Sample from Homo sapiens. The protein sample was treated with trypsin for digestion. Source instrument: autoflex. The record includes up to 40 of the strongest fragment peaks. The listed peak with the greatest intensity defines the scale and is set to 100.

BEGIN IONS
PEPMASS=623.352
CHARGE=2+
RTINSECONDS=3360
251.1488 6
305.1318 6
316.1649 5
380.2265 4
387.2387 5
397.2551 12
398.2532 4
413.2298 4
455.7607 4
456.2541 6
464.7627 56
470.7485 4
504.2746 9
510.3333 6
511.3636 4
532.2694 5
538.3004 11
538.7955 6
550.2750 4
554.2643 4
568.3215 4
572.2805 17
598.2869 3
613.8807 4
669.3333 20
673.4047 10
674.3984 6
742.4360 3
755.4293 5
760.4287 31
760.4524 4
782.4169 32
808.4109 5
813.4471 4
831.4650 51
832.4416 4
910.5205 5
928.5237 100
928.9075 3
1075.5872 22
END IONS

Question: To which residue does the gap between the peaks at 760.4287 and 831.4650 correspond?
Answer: A gap of 71.0363 fits alanine (A), residue mass 71.0371.

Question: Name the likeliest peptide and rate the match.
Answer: GIFPASYIHLK, probability 99%

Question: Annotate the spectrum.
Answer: 397.2551 y3, 510.3333 y4, 673.4047 y5, 760.4287 y6, 831.4650 y7, 928.5237 y8, 464.7627 y8^2, 1075.5872 y9, 538.3004 y9^2, 380.2265 y3-NH3, 742.4360 y6-H2O, 813.4471 y7-H2O, 910.5205 y8-H2O, 455.7607 y8-H2O^2, 456.2541 y8-NH3^2, 251.1488 internal IH, 316.1649 internal FPA, 532.2694 internal PASYI, 669.3333 internal PASYIH

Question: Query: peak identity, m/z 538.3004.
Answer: m/z 538.3004: y9^2, the last 9 residues (FPASYIHLK), charge 2+.

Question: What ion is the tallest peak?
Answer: That peak, m/z 928.5237, is y8: the last 8 residues (PASYIHLK), charge 1+.

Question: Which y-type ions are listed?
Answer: y3, y4, y5, y6, y7, y8 and y9.

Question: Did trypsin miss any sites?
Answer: The peptide contains none.